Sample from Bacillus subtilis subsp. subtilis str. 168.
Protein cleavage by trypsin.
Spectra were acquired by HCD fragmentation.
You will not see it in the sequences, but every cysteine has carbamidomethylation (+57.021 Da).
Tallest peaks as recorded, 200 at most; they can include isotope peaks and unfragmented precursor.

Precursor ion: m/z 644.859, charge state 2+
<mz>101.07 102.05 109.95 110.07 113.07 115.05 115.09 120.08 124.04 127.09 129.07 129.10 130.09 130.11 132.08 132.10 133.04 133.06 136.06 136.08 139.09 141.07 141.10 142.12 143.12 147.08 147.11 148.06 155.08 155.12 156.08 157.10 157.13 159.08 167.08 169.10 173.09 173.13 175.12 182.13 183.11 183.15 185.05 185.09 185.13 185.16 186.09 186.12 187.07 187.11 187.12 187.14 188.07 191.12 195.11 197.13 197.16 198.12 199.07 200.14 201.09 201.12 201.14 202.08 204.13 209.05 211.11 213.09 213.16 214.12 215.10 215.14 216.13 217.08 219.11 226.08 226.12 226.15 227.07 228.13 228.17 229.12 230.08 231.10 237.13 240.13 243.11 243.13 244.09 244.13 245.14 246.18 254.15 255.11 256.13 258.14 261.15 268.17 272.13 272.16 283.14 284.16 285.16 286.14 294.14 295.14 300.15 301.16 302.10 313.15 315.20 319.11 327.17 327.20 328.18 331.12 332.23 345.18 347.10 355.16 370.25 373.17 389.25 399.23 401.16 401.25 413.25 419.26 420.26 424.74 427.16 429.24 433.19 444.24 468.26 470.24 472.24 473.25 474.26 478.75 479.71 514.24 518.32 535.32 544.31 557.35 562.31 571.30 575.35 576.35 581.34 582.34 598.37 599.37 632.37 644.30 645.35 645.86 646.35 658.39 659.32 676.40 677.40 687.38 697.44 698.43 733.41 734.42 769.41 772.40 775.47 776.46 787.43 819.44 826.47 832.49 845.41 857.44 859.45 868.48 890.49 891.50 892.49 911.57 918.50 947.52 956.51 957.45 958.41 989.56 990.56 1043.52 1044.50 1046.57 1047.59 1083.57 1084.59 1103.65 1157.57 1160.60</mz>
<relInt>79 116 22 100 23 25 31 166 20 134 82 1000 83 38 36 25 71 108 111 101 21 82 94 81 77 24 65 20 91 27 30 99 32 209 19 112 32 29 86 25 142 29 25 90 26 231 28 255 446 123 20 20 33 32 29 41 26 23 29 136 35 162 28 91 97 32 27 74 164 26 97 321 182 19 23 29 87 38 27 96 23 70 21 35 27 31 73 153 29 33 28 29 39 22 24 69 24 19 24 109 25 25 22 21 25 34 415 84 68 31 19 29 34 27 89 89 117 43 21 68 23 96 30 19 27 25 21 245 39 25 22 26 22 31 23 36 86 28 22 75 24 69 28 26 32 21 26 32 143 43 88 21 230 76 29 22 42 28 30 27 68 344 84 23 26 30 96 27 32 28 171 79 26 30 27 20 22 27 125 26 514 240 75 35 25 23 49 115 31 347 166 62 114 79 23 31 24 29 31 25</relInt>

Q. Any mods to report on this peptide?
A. No, there is none to report.

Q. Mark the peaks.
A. 102.05: E immonium, 129.10: y1-18, 130.09: y1-17, 130.11: y1-18 isotope, 147.11: y1, 159.08: a2, 186.12: y2-18, 187.07: b2, 187.11: y2-17, 204.13: y2, 226.12: int(GVS-18), 240.13: int(VTG-18), 244.13: int(GVS), 258.14: int(VTG), 272.16: a3, 300.15: b3, 301.16: b3 isotope, 315.20: y3-17, 328.18: int(IVD), 332.23: y3, 345.18: int(TGVS), 373.17: int(DVTG), 399.23: b4, 401.25: y4-18, 419.26: y4, 420.26: y4 isotope, 514.24: b5, 575.35: y6, 576.35: y6 isotope, 658.39: y7-18, 676.40: y7, 677.40: y7 isotope, 775.47: y8, 890.49: y9, 891.50: y9 isotope, 989.56: y10, 990.56: y10 isotope

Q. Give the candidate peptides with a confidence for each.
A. GEIVDVTGVSKGK (almost certain, 99%)

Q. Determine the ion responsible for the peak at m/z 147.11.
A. The ion observed at m/z 147.11 is y1. It represents the last residue (K), charge 1+.

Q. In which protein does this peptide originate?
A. Large ribosomal subunit protein uL3 (rplC, P42920), residues 105 to 117.

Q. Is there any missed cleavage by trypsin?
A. Yes, 1; the enzyme did not cut after K11.